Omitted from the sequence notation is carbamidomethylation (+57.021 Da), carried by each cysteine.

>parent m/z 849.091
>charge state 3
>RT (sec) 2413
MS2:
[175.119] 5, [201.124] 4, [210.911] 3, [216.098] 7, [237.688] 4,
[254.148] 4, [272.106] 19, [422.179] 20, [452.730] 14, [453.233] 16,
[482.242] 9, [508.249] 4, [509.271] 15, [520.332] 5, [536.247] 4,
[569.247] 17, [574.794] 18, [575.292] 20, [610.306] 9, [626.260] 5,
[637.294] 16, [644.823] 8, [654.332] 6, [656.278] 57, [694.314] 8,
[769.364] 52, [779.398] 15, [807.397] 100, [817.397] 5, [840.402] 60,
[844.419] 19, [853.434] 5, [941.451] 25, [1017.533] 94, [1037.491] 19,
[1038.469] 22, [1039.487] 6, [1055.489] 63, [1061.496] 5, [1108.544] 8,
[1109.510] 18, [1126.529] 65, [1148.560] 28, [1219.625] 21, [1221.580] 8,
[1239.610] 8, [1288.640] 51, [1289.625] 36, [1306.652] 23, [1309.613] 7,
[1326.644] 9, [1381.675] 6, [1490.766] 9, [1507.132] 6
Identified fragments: 175.119 -> y1 +R, 422.179 -> y3 +SC, 569.247 -> y4 +F, 656.278 -> y5 +S, 769.364 -> y6 +I, 840.402 -> y7 +A, 941.451 -> y8 +T, 1055.489 -> y9 +N, 1126.529 -> y10 +A, 1239.610 -> y11 +L, 1326.644 -> y12 +S, 536.247 -> b5, 637.294 -> b6 +T, 694.314 -> b7 +G, 807.397 -> b8 +L, 452.730 -> b9++ +P, 1017.533 -> b10 +I, 509.271 -> b10++, 1148.560 -> b11 +M, 574.794 -> b11++, 1219.625 -> b12 +A, 610.306 -> b12++, 1306.652 -> b13 +S, 1490.766 -> b15 +LA, 853.434 -> b17++ +NT, 1037.491 -> y9-H2O, 1038.469 -> y9-NH3, 1109.510 -> y10-NH3, 1309.613 -> y12-NH3, 1288.640 -> b13-H2O, 1289.625 -> b13-NH3, 644.823 -> b13-H2O++, 844.419 -> b17-H2O++, 508.249 -> a5, 779.398 -> a8, 201.124 -> int VT, 216.098 -> int NT, 575.292 -> b11++ isotope
Top hit: [-17.0265]-QSVTHTGLPIMASLANTAISFSCR
Posterior probability: 0.99
Not ruled out: none
Modified residues: cyclisation to pyroglutamate on the N-terminus; Chemical formula: C109H177N31O35S2; Explained intensity: 89%; Source protein: NFAT activation molecule 1 (NFAM1, Q8NET5); Location: 43-66; Organism: Homo sapiens; Residues the ladder does not order: Q1-H5, S22-C23

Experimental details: The sample was sourced from Homo sapiens. Conditions of this sample: material: extracellular vesicles from monocyte-derived macrophages. The fragmentation method was HCD.